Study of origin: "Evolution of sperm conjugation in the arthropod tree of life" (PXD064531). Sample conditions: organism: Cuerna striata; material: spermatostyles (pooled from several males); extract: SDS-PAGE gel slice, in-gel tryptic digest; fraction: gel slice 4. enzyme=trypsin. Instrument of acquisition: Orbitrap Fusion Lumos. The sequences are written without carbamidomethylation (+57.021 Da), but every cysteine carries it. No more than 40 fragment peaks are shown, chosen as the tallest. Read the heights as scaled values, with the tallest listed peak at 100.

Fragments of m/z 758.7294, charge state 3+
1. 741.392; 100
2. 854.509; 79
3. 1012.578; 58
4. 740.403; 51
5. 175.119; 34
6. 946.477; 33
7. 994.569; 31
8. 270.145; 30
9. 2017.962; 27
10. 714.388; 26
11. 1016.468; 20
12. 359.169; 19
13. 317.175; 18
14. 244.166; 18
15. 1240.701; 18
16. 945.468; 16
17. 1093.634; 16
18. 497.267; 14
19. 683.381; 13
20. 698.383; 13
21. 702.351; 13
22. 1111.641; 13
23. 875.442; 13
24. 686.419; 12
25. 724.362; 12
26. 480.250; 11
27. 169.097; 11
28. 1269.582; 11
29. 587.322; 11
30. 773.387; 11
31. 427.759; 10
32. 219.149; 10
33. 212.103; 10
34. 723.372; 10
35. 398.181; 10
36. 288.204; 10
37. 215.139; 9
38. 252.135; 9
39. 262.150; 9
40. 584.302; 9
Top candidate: AGLGMVAGACGAFVGTPAEVALVR
How sure: highly likely
Molecular formula: C99H164N28O29S2; Error: +0.1 ppm; Bonds covered: 6 of 23; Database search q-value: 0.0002; Observed mass: 2273.166 Da; Order not shown by the fragments: A1-A12, G15-T16, P17-A18, E19-V23
Marked peaks:
* 175.119 = y1
* 686.419 = y6
* 854.509 = y8
* 427.759 = y8^2
* 1012.578 = y10
* 1111.641 = y11
* 1016.468 = b12
* 994.569 = y10-H2O
* 1093.634 = y11-H2O
* 1240.701 = y12-H2O
* 252.135 = TPA-H2O internal
* 270.145 = TPA internal